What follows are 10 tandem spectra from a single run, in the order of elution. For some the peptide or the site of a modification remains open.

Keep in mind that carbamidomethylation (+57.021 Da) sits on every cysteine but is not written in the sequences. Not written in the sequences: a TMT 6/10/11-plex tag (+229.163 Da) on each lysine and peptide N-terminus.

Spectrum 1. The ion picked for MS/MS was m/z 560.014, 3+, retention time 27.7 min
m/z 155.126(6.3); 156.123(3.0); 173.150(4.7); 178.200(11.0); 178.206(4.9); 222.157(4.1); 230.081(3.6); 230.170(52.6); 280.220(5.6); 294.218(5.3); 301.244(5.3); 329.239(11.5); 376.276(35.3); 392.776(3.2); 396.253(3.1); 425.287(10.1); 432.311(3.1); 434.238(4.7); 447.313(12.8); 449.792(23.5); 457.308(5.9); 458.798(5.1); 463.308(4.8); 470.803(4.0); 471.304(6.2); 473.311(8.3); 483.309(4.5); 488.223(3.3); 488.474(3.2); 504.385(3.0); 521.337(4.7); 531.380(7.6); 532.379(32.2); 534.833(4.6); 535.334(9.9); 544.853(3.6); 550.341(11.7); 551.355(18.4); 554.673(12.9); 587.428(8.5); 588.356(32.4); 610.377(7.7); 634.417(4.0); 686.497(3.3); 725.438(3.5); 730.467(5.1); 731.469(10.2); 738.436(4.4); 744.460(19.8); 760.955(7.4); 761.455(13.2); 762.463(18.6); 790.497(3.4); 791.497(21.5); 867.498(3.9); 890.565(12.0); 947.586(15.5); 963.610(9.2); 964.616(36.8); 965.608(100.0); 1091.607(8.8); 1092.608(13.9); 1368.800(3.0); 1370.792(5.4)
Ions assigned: [(376.276, "y1"), (447.313, "y2"), (610.377, "y3"), (738.436, "y4"), (1091.607, "y7"), (587.428, "b1"), (294.218, "b1++"), (470.803, "b4++"), (534.833, "b5++"), (230.170, "cleaved tag")]
Best match: KPQQQYAK
Estimated probability: 0.90
Runners-up: none in contention
Modifications: only the fixed ones
Intensity explained: 19%
Precursor neutral mass: 1677.020 Da

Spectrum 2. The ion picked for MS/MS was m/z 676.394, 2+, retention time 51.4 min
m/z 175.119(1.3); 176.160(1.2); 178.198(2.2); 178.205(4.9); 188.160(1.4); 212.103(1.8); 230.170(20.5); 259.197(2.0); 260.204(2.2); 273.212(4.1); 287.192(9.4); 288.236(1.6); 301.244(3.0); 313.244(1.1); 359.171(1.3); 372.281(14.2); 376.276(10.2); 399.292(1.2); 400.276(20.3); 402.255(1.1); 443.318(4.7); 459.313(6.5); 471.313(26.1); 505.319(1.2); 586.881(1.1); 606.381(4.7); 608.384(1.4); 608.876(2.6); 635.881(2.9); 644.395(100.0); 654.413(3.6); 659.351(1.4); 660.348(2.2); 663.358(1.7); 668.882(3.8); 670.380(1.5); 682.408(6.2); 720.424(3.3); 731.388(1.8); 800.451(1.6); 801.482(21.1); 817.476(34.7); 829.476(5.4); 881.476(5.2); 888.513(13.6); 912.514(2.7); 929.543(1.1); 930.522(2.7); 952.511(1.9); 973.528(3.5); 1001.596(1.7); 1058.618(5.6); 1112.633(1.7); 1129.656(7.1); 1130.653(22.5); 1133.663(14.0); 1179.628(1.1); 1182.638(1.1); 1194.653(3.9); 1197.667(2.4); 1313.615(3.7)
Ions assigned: [(376.276, "y1"), (670.380, "y3"), (881.476, "y5"), (952.511, "y6"), (287.192, "b1"), (400.276, "b2"), (471.313, "b3"), (682.408, "b5"), (829.476, "b6"), (459.313, "y2-CH4SO"), (606.381, "y3-CH4SO"), (720.424, "y4-CH4SO"), (817.476, "y5-CH4SO"), (888.513, "y6-CH4SO"), (1001.596, "y7-CH4SO"), (912.514, "b7-CH4SO"), (259.197, "a1"), (372.281, "a2"), (443.318, "a3"), (654.413, "a5"), (801.482, "a6"), (644.395, "parent-CH4SO++"), (359.171, "internal PNF"), (230.170, "cleaved tag")]
Best match: GLAPNFM(ox)K
Estimated probability: 0.50
Runners-up: GIAPNFM(ox)K (0.50)
These differ only by I and L, which have the same mass.
Precursor neutral mass: 1350.773 Da

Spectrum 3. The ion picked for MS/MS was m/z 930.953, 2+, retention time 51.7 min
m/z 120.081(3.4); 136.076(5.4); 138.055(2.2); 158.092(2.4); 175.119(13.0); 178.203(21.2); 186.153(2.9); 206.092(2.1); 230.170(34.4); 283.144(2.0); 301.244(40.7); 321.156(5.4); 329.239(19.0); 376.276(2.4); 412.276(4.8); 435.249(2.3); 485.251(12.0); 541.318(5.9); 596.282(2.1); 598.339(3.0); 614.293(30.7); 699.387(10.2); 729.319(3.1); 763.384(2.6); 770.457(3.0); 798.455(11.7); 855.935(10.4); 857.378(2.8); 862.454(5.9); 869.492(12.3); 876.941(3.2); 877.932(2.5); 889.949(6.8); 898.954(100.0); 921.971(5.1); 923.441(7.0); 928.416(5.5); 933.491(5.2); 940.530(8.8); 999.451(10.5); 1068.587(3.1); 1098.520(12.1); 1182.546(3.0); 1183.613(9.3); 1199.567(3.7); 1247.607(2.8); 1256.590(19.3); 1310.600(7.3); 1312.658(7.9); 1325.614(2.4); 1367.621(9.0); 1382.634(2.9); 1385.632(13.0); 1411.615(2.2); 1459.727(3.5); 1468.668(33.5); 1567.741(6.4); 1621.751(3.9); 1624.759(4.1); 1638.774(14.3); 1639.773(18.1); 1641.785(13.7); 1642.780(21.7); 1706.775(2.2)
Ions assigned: [(175.119, "y1"), (485.251, "y3"), (614.293, "y4"), (729.319, "y5"), (857.378, "y6"), (928.416, "y7"), (999.451, "y8"), (1098.520, "y9"), (1199.567, "y10"), (1256.590, "y11"), (1385.632, "y12"), (329.239, "b1"), (763.384, "b5"), (862.454, "b6"), (933.491, "b7"), (1247.607, "b10"), (158.092, "y1-NH3"), (321.156, "y2-NH3"), (596.282, "y4-H2O"), (1182.546, "y10-NH3"), (1367.621, "y12-H2O"), (1468.668, "y13-CH4SO"), (412.276, "b2-CH4SO"), (541.318, "b3-CH4SO"), (598.339, "b4-CH4SO"), (699.387, "b5-CH4SO"), (798.455, "b6-CH4SO"), (869.492, "b7-CH4SO"), (940.530, "b8-CH4SO"), (1068.587, "b9-CH4SO"), (1183.613, "b10-CH4SO"), (1312.658, "b11-CH4SO"), (1459.727, "b12-CH4SO"), (301.244, "a1"), (898.954, "parent-CH4SO++"), (120.081, "immonium F"), (136.076, "immonium Y"), (230.170, "cleaved tag")]
Best match: VM(ox)EGTVAAQDEFYR
Estimated probability: 0.99
Runners-up: none in contention
Modifications: oxidation on M2
Intensity explained: 74%
Precursor neutral mass: 1859.891 Da

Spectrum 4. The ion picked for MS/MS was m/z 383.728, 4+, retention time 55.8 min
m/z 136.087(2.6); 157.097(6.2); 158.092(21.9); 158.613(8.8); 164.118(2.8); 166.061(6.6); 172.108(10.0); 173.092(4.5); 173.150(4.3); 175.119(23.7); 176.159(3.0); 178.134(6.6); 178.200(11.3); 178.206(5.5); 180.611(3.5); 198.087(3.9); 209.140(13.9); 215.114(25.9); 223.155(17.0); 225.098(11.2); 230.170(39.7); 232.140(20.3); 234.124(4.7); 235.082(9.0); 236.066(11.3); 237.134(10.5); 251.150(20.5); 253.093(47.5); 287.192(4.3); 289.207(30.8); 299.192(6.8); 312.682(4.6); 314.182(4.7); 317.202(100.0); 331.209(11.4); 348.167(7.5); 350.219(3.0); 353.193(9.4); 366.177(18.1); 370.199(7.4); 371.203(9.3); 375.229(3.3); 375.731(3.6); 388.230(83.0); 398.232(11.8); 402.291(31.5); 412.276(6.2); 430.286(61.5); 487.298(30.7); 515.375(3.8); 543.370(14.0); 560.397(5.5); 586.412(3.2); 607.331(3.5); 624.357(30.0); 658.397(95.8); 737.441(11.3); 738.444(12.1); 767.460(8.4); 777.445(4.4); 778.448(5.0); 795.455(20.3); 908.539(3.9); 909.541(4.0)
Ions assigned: [(175.119, "y1"), (232.140, "y2"), (331.209, "y3"), (388.230, "y4"), (487.298, "y5"), (624.357, "y6"), (312.682, "y6++"), (737.441, "y7"), (317.202, "b1"), (430.286, "b2"), (543.370, "b3"), (658.397, "b4"), (795.455, "b5"), (398.232, "b5++"), (908.539, "b6"), (158.092, "y1-NH3"), (215.114, "y2-NH3"), (314.182, "y3-NH3"), (371.203, "y4-NH3"), (607.331, "y6-NH3"), (412.276, "b2-H2O"), (777.445, "b5-H2O"), (289.207, "a1"), (402.291, "a2"), (515.375, "a3"), (767.460, "a5"), (157.097, "internal VG"), (209.140, "internal HV-CO"), (223.155, "internal HL-CO"), (225.098, "internal DH-CO"), (237.134, "internal HV"), (251.150, "internal HL"), (253.093, "internal DH"), (350.219, "internal LHV"), (366.177, "internal LDH"), (230.170, "cleaved tag"), (909.541, "b6 M+1")]
Best match: SLLDHLHVGVGR
Estimated probability: 0.99
Runners-up: none in contention
Modifications: only the fixed ones
Intensity explained: 84%
Precursor neutral mass: 1530.883 Da

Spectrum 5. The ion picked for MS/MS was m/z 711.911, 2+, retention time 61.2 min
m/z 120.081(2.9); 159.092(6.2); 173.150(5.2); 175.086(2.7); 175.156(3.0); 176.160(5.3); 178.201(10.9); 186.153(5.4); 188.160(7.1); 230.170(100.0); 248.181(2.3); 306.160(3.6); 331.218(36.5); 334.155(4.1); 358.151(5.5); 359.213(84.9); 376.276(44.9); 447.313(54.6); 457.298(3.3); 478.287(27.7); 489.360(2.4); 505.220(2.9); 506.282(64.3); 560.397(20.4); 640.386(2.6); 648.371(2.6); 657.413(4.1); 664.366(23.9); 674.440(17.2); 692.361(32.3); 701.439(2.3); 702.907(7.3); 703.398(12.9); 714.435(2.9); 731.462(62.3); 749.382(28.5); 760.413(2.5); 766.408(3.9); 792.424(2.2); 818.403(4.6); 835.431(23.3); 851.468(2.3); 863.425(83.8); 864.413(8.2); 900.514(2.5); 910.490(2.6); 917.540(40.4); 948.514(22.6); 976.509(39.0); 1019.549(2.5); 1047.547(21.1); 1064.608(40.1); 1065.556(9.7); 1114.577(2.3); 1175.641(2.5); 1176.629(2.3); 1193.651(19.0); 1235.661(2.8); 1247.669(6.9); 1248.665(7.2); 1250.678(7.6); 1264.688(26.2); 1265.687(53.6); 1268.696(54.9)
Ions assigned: [(376.276, "y1"), (447.313, "y2"), (560.397, "y3"), (674.440, "y4"), (731.462, "y5"), (917.540, "y6"), (1064.608, "y7"), (359.213, "b1"), (506.282, "b2"), (692.361, "b3"), (749.382, "b4"), (863.425, "b5"), (976.509, "b6"), (1047.547, "b7"), (657.413, "y4-NH3"), (714.435, "y5-NH3"), (900.514, "y6-NH3"), (331.218, "a1"), (478.287, "a2"), (664.366, "a3"), (835.431, "a5"), (948.514, "a6"), (1019.549, "a7"), (702.907, "parent-H2O++"), (703.398, "parent-NH3++"), (306.160, "internal FW-CO"), (334.155, "internal FW"), (358.151, "internal WGN"), (505.220, "internal FWGN"), (120.081, "immonium F"), (159.092, "immonium W"), (230.170, "cleaved tag")]
Best match: EFWGNIAK
Estimated probability: 0.99
Runners-up: none in contention
Modifications: only the fixed ones
Intensity explained: 77%
Precursor neutral mass: 1421.807 Da

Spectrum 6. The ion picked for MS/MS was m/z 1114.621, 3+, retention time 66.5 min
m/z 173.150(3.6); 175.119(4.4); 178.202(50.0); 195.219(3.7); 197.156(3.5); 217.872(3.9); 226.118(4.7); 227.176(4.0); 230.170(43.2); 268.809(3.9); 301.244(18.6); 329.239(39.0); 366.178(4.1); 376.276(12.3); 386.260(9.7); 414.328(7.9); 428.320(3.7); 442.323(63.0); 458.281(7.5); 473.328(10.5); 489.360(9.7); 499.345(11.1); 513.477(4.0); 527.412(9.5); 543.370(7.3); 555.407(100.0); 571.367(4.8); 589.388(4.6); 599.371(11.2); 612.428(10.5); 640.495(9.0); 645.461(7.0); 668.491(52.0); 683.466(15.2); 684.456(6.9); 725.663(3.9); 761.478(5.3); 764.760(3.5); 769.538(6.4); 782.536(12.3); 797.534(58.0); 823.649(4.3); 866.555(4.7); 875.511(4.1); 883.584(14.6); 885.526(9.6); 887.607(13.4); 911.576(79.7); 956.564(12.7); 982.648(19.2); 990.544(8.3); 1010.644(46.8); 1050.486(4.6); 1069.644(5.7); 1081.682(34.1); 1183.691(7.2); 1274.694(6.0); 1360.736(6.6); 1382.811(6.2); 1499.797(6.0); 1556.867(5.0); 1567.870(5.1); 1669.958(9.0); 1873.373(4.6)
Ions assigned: [(376.276, "y1"), (645.461, "y3"), (875.511, "y5"), (1360.736, "y11"), (458.281, "b2"), (571.367, "b3"), (684.456, "b4"), (885.526, "b7"), (956.564, "b8"), (1069.644, "b9"), (1183.691, "b10"), (1556.867, "y13-CH4SO"), (543.370, "a3"), (230.170, "cleaved tag")]
Best match: EVILSGGAINSPQLLM(ox)LSGVGNADDLRK
Estimated probability: 0.80
Runners-up: VEILSGGAINSPQLLM(ox)LSGVGNADDLRK (0.05)
The peaks leave doubt about the order of one residue pair.
Precursor neutral mass: 3340.841 Da

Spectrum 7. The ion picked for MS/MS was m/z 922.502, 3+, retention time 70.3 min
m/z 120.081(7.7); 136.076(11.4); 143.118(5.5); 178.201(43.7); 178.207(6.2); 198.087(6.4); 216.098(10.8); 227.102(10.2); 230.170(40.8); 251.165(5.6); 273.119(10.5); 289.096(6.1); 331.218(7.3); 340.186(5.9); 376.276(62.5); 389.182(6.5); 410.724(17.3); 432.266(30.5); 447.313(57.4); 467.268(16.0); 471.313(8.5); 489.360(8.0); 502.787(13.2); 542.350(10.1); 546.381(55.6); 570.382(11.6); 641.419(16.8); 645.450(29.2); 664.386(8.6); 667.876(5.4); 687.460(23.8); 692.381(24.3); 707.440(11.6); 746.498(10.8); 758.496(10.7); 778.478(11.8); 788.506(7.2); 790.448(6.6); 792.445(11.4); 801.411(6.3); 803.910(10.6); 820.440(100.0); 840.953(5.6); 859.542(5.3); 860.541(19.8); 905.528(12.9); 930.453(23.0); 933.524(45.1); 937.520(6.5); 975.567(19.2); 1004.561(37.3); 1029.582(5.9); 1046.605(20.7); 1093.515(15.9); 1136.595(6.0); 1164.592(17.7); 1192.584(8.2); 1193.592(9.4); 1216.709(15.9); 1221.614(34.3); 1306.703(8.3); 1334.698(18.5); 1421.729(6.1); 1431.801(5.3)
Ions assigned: [(376.276, "y1"), (447.313, "y2"), (546.381, "y3"), (645.450, "y4"), (746.498, "y5"), (860.541, "y6"), (975.567, "y7"), (1046.605, "y8"), (1216.709, "y10"), (1431.801, "y12"), (331.218, "b1"), (432.266, "b2"), (692.381, "b4"), (820.440, "b5"), (933.524, "b6"), (1004.561, "b7"), (1164.592, "b8"), (1221.614, "b9"), (1334.698, "b10"), (1421.729, "b11"), (1029.582, "y8-NH3"), (792.445, "y14-H2O++"), (664.386, "a4"), (905.528, "a6"), (1136.595, "a8"), (1306.703, "a10"), (198.087, "internal SQ-H2O"), (216.098, "internal SQ"), (273.119, "internal SQG"), (289.096, "internal ACG"), (389.182, "internal PYQ"), (136.076, "immonium Y"), (230.170, "cleaved tag")]
Best match: TTPYQIACGISQGLADNTVVAK
Estimated probability: 0.99
Runners-up: none in contention
Modifications: only the fixed ones
Intensity explained: 68%
Precursor neutral mass: 2764.484 Da

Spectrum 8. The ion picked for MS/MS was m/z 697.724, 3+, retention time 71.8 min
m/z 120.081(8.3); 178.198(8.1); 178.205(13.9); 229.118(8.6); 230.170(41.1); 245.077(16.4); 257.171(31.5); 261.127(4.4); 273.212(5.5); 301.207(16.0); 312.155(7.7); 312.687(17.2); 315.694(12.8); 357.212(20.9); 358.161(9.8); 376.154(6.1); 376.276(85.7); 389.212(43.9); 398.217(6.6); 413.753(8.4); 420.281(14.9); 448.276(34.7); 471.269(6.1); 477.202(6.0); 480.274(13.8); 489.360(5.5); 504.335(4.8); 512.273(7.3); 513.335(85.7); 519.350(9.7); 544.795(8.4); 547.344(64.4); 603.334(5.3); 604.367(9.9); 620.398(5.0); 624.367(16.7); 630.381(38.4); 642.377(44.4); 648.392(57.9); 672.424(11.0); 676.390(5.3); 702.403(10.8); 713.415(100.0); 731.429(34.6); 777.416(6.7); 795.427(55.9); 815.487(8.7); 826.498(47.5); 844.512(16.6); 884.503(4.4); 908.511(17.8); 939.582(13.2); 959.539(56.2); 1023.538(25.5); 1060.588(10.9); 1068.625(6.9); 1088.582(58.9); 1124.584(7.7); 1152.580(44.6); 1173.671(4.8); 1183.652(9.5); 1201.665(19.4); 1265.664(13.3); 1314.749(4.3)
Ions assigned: [(376.276, "y1"), (513.335, "y2"), (257.171, "y2++"), (642.377, "y3"), (713.415, "y4"), (357.212, "y4++"), (826.498, "y5"), (413.753, "y5++"), (939.582, "y6"), (1068.625, "y7"), (1183.652, "y8"), (301.207, "b1"), (448.276, "b2"), (547.344, "b3"), (648.392, "b4"), (795.427, "b5"), (908.511, "b6"), (1023.538, "b7"), (1152.580, "b8"), (1265.664, "b9"), (624.367, "y3-H2O"), (312.687, "y3-H2O++"), (630.381, "b4-H2O"), (731.429, "b5-CH4SO"), (777.416, "b5-H2O"), (844.512, "b6-CH4SO"), (959.539, "b7-CH4SO"), (1088.582, "b8-CH4SO"), (1201.665, "b9-CH4SO"), (1314.749, "b10-CH4SO"), (273.212, "a1"), (420.281, "a2"), (519.350, "a3"), (620.398, "a4"), (1124.584, "a8"), (676.390, "parent-CH4SO+++"), (229.118, "internal LD"), (245.077, "internal DE"), (261.127, "internal M(ox)L"), (358.161, "internal LDE"), (376.154, "internal M(ox)LD"), (477.202, "internal TM(ox)LD"), (120.081, "immonium F"), (230.170, "cleaved tag")]
Best match: AFVTM(ox)LDELLAEHK
Estimated probability: 0.99
Runners-up: none in contention
Modifications: oxidation on M5
Intensity explained: 85%
Precursor neutral mass: 2090.150 Da

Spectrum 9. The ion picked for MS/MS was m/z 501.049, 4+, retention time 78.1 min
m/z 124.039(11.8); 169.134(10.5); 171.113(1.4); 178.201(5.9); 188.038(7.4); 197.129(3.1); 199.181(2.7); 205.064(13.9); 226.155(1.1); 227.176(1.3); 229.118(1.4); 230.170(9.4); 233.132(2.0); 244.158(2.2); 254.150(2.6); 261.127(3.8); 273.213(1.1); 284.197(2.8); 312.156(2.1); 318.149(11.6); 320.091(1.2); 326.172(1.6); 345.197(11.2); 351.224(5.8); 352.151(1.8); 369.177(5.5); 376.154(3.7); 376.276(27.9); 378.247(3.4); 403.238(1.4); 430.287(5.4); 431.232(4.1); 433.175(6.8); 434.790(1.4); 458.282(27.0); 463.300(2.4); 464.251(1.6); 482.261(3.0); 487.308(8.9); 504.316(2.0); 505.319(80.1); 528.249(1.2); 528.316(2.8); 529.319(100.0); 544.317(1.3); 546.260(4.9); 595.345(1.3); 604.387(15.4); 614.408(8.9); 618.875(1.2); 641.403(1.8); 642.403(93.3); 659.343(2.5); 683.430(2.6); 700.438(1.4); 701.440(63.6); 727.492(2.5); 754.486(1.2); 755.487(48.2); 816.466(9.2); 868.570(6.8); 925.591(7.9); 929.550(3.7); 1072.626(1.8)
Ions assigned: [(376.276, "y1"), (505.319, "y2"), (604.387, "y3"), (701.440, "y4"), (351.224, "y4++"), (816.466, "y5"), (929.550, "y6"), (345.197, "b1"), (458.282, "b2"), (529.319, "b3"), (642.403, "b4"), (755.487, "b5"), (868.570, "b6"), (925.591, "b7"), (1072.626, "b8"), (487.308, "y2-H2O"), (244.158, "y2-H2O++"), (683.430, "y4-H2O"), (430.287, "a2"), (614.408, "a4"), (727.492, "a5"), (169.134, "internal PV-CO"), (171.113, "internal LG"), (197.129, "internal PV"), (199.181, "internal IL-CO"), (205.064, "internal GM(ox)"), (227.176, "internal IL"), (229.118, "internal LD"), (233.132, "internal M(ox)L-CO"), (261.127, "internal M(ox)L"), (284.197, "internal LLG"), (312.156, "internal DPV"), (318.149, "internal LGM(ox)"), (326.172, "internal LDP"), (376.154, "internal M(ox)LD"), (431.232, "internal LLGM(ox)"), (433.175, "internal GM(ox)LD"), (230.170, "cleaved tag")]
Best match: DLAILLGM(ox)LDPVEK
Estimated probability: 0.99
Runners-up: none in contention
Modifications: oxidation on M8
Intensity explained: 89%
Precursor neutral mass: 2000.167 Da

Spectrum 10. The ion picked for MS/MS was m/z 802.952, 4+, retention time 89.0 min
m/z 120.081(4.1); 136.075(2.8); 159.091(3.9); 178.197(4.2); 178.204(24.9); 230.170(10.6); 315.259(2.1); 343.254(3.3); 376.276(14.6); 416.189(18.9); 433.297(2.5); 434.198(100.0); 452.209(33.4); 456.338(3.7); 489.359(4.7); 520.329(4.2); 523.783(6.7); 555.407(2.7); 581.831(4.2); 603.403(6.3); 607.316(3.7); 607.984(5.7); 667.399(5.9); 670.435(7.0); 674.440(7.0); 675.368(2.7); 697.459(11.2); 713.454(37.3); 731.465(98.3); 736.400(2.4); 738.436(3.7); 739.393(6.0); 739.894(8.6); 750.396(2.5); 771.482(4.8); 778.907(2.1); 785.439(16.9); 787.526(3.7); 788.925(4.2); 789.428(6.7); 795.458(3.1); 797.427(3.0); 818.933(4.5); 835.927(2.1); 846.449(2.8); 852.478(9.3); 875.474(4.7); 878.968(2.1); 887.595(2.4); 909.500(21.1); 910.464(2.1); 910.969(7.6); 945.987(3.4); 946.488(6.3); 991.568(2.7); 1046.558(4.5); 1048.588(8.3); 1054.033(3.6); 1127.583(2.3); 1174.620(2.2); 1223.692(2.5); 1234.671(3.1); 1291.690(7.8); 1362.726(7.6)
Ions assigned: [(376.276, "y1"), (489.359, "y2"), (603.403, "y3"), (674.440, "y4"), (787.526, "y5"), (581.831, "b6++"), (739.393, "b8++"), (788.925, "b9++"), (910.464, "b11++"), (945.987, "b12++"), (1054.033, "b14-H2O++"), (120.081, "immonium F"), (159.091, "immonium W"), (230.170, "cleaved tag"), (739.894, "b8++ M+1"), (789.428, "b9++ M+1"), (946.488, "b12++ M+1")]
Best match: KEDIAM(ox)WEVNEAFSVVVLANIK
Estimated probability: 0.90
Runners-up: none in contention
Modifications: oxidation on M6
Intensity explained: 16%
Precursor neutral mass: 3207.779 Da
Apparently also in the isolation window: IIVDTYGGWGAHGGGAFSGK, 3+, precursor 803.43. Ions: y2 433.297, b2 456.338, y3 520.329, b3 555.407, y4 667.399, b4 670.435, y5 738.436, b5 771.482, y6 795.458, y7 852.478, y8 909.500, b7 991.568, y9 1046.558, b8 1048.588, y11 1174.620, b9 1234.671, b10 1291.690, b11 1362.726

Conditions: The material is from Mus musculus. The digest was prepared with trypsin. Fragment spectra were generated by HCD and measured on Orbitrap Fusion Lumos.